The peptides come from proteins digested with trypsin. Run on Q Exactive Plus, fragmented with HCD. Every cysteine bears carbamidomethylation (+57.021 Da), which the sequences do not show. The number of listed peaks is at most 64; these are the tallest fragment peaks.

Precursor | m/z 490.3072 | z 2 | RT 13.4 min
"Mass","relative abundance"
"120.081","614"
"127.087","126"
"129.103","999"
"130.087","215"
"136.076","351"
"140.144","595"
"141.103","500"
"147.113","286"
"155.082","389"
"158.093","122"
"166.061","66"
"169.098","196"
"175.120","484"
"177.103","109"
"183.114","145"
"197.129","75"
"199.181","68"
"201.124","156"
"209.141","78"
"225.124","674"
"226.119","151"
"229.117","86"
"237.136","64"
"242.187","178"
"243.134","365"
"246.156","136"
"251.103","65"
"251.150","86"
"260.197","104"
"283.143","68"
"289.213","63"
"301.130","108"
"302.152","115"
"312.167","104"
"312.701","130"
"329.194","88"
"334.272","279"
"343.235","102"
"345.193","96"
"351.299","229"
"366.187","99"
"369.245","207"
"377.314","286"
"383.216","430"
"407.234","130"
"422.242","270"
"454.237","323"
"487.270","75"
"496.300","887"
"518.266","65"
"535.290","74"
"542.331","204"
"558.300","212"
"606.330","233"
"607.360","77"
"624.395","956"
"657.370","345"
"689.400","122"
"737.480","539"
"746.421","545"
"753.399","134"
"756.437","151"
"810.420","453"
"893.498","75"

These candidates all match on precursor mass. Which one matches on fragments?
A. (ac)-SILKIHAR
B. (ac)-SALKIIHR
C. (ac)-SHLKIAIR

A, which is (ac)-SILKIHAR.

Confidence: confident, 99%
Fragment annotation:
175.12 y1+
246.16 y2+
383.22 y3+
496.30 y4+
624.40 y5+
312.70 y5++
737.48 y6+
369.25 y6++
243.13 b2+
158.09 y1-NH3+
366.19 y3-NH3+
225.12 b2-H2O+
Probable co-eluting peptide: LDYGQHVVAGTPGR, charge 3, m/z 490.59; its peaks: b2+ 229.12, y3+ 329.19, y6+ 558.30, y7+ 657.37, y8+ 756.44, y9+ 893.50